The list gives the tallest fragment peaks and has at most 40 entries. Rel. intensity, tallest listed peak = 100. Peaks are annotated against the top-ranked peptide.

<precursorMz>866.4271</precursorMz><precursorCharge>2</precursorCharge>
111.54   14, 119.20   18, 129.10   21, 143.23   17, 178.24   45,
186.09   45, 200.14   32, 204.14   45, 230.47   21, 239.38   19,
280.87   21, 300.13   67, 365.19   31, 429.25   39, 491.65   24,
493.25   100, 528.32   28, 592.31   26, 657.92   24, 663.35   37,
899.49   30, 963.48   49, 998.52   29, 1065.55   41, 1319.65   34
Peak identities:
129.10	y(1)-H2O
186.09	b(2)
200.14	y(2)-H2O
300.13	b(3)
365.19	y(3)
429.25	y(5)-CH4SO
493.25	y(5)
528.32	y(6)-CH4SO
663.35	y(7)
963.48	y(9)
1319.65	y(12)
Suggested sequence: GQNIEQVNWAVGAM[Oxidation]AK (prob. 99%)
Modifications: oxidation on M14
Share of listed intensity explained: 56%
Bond coverage: 7 of 15
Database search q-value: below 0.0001
Source protein: Myosin-2 (myo-2, P12845)
Protein's organism: Caenorhabditis elegans
Precursor neutral mass: 1730.840 Da

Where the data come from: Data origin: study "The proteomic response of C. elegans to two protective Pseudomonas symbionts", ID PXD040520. The sample under study is from Caenorhabditis elegans. Experimental condition: material: whole body; genotype: wild type; treatment: Escherichia coli OP50 (control); time: 12 h post L4 (young adult); medium: peptone-free medium plates. Proteolysis: trypsin. The spectra come from Orbitrap Fusion Lumos, and fragmentation was by HCD.